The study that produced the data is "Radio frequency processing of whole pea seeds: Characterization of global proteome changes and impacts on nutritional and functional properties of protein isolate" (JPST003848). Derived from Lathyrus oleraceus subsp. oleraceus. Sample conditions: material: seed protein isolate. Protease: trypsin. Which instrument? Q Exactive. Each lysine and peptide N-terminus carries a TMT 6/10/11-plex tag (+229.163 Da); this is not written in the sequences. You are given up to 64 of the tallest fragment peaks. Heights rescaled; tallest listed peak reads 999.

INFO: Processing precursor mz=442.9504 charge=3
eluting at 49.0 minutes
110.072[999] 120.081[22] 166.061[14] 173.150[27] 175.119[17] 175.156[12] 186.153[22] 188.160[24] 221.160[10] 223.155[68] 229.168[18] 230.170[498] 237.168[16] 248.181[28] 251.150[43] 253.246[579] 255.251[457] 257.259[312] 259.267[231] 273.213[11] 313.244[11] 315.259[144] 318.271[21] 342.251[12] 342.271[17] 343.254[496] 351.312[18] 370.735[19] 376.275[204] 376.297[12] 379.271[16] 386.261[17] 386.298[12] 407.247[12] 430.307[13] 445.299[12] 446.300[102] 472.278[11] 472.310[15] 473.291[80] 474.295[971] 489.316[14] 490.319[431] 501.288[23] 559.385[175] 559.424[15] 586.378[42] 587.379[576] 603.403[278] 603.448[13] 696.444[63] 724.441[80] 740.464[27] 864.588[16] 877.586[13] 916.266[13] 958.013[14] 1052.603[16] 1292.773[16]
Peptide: LMIHLNK
Estimated confidence: secure
Modifications: only the fixed ones; Molecular formula: C55[13C]8H109N13[15N]2O13S; Calculated monoisotopic mass: 1325.8259 Da; Share of listed intensity explained: 71%; Bond coverage: 6 of 6; Species: Pisum sativum; Observed mass: 1325.829 Da; Order not fixed by the main ion series: none
Annotated peaks:
110.072  imm(H)
223.155  int. IH-CO
230.170  intact tag
251.150  int. IH
315.259  a1+
343.254  b1+
370.735  y4++
376.275  y1+
446.300  a2+
472.310  y2-H2O+
473.291  y2-NH3+
474.295  b2+
490.319  y2+
559.385  a3+
586.378  y3-NH3+
587.379  b3+
603.403  y3+
696.444  a4+
724.441  b4+
740.464  y4+